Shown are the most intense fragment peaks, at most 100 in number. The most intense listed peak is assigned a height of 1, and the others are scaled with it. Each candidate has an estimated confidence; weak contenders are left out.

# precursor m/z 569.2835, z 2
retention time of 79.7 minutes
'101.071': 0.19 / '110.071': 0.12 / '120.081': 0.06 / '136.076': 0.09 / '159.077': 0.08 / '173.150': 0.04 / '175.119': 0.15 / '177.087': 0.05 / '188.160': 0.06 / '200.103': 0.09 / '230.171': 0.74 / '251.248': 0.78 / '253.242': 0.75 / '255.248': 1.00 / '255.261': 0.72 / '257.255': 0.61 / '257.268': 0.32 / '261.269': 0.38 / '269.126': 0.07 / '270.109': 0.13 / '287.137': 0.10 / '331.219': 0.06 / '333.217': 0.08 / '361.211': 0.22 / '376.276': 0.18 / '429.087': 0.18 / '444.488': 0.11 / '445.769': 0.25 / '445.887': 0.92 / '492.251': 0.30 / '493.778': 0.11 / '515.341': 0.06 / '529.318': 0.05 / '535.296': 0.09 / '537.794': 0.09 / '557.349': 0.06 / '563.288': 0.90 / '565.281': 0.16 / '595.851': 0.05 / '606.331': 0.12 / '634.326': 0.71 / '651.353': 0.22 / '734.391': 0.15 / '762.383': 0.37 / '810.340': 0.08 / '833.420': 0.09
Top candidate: (tmt)-MMAAQAQSA, probability 99%
Elemental formula: C43[13C]4H81N12[15N]O15S2 | Mass error: +0.3 ppm | Share of listed intensity explained: 34% | Bond coverage: 7 of 8 | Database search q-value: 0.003 | Protein match: NADH dehydrogenase [ubiquinone] 1 beta subcomplex subunit 10 (A0A3Q2CAA4) | Protein's organism: Cyprinodon variegatus | Measured neutral mass: 1136.552 Da | Residues whose order the peaks leave open: S8-A9
Annotation:
  101.07 Q immonium
  159.08 y2-18
  177.09 y2
  230.17 intact tag
  287.14 y3-18
  333.22 a1
  361.21 b1
  492.25 b2
  535.30 a3
  563.29 b3
  606.33 a4
  634.33 b4
  734.39 a5
  762.38 b5
  833.42 b6

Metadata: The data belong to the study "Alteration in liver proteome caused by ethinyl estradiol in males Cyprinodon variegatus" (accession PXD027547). The sample analysed here came from Cyprinodon variegatus. The proteins were cleaved with trypsin. The instrument in this experiment was LTQ Orbitrap Elite.